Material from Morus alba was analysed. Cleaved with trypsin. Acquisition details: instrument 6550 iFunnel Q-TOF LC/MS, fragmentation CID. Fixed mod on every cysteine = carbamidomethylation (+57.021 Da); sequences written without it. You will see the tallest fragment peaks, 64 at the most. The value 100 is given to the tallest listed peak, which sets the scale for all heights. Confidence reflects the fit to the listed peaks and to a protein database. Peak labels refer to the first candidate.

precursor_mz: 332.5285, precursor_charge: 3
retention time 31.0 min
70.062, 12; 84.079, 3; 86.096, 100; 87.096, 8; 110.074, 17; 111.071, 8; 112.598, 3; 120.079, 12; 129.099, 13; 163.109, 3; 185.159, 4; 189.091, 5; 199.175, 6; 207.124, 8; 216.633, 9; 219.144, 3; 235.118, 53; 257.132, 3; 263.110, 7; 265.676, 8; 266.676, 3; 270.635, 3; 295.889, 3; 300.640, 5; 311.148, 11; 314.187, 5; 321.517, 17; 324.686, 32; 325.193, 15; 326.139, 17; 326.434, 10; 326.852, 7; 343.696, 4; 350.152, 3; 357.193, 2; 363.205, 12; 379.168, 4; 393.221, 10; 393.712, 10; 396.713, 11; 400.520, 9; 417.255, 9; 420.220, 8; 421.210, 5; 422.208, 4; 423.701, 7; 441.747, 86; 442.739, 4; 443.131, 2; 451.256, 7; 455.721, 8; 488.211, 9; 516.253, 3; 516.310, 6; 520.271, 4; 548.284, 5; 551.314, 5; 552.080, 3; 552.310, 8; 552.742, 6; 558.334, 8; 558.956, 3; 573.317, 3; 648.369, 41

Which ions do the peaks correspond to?
- 551.314: y4
- 648.369: y5 +P
- 324.686: y5 2+
- 393.221: y6 2+ +H
- 441.747: y7 2+ +P
- 558.334: b5
- 343.696: b6 2+ +Q
- 420.220: y3-H2O
- 421.210: y3-NH3
- 326.852: p-NH3 3+
- 207.124: internal PH-CO
- 235.118: internal PH
- 70.062: imm P
- 84.079: imm K-NH3
- 86.096: imm L/I
- 110.074: imm H

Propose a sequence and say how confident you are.
LPHPLQYK - very high